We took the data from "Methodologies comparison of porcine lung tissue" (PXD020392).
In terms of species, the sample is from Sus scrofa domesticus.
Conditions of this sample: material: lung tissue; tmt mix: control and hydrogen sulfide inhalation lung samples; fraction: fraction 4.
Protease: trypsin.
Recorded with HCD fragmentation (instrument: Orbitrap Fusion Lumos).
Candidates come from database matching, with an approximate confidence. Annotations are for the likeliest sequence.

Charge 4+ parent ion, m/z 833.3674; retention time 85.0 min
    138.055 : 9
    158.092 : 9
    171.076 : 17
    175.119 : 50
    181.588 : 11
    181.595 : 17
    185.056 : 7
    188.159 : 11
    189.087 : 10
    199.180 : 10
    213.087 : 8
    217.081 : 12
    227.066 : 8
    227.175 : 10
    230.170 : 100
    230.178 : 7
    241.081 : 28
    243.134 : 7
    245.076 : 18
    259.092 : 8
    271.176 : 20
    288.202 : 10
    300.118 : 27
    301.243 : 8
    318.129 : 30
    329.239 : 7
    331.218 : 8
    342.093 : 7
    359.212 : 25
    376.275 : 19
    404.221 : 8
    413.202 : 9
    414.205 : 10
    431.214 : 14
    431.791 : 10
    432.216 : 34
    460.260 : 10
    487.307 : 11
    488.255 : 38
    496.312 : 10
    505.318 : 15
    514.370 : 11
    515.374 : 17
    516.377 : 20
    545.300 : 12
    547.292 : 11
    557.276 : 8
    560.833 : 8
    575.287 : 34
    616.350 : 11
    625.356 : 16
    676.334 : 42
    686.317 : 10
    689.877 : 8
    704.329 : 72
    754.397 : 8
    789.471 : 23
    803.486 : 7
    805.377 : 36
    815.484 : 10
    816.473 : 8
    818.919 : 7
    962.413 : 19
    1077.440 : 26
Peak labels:
  376.275 y1 +K(tmt)
  505.318 y2 +E
  431.791 y3²⁺ +K(tmt)
  496.312 y4²⁺ +E
  560.833 y5²⁺ +E
  625.356 y6²⁺ +E
  689.877 y7²⁺ +E
  754.397 y8²⁺ +E
  818.919 y9²⁺ +E
  359.212 b1 +(tmt)-E
  488.255 b2 +E
  575.287 b3 +S
  704.329 b4 +E
  962.413 b6 +EE
  1077.440 b7 +D
  487.307 y2-H2O
  616.350 y6-H2O²⁺
  557.276 b3-H2O
  686.317 b4-H2O
  547.292 a3
  676.334 a4
  230.170 intact tag
Call: (tmt)-EESEEEDEDDEEEEEEEEK(tmt)EK(tmt) (high, 99%)
Mods: a TMT 6/10/11-plex tag on the N-terminus, a TMT 6/10/11-plex tag on K19 and a TMT 6/10/11-plex tag on K21; Elemental formula: C126[13C]12H211N26[15N]3O65; Theoretical neutral mass: 3329.4410 Da; Mass error: -0.2 ppm; Matched intensity: 46%; Bond coverage: 15 of 20; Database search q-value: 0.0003; Protein: Protein DEK (DEK, A0A0B8RT07); Residues: 30-50; Species: Sus scrofa; Measured neutral mass: 3329.440 Da